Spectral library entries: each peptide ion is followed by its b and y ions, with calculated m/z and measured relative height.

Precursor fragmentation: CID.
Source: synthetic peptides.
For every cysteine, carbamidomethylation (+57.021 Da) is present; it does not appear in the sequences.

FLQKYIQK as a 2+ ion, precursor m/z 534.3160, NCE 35
259.160	2	b4++
261.160	39	b2
275.171	11	y2
276.163	13	y4++
340.211	2	y5++
388.255	7	y3
389.218	24	b3
397.234	2	b6++
404.240	45	y6++
460.782	46	y7++
461.263	10	b7++
517.313	80	b4
551.319	2	y4
679.414	75	y5
680.377	27	b5
793.461	8	b6
807.472	100	y6
920.556	7	y7
921.519	8	b7

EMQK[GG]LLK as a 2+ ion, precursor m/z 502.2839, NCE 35
147.113	11	y1
260.197	20	y2
261.090	52	b2
308.213	3	y4++
372.242	100	y5++
373.281	44	y3
429.231	9	b6++
437.763	13	y6++
615.419	22	y4
631.287	17	b4
743.477	24	y5
744.371	15	b5
857.455	24	b6
874.518	2	y6

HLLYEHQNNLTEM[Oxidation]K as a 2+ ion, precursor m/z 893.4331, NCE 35
294.148	22	y2
364.234	11	b3
524.238	33	y4
527.298	22	b4
631.817	22	b10++
656.340	89	b5
746.863	44	b12++
751.365	22	y6
768.362	78	y12++
793.399	78	b6
820.380	89	b13++
824.904	44	y13++
865.408	33	y7
921.458	44	b7
993.467	44	y8
1035.501	33	b8
1130.526	100	y9
1149.544	33	b9
1259.568	67	y10
1262.628	89	b10
1363.675	33	b11
1422.632	78	y11
1492.718	78	b12
1535.716	67	y12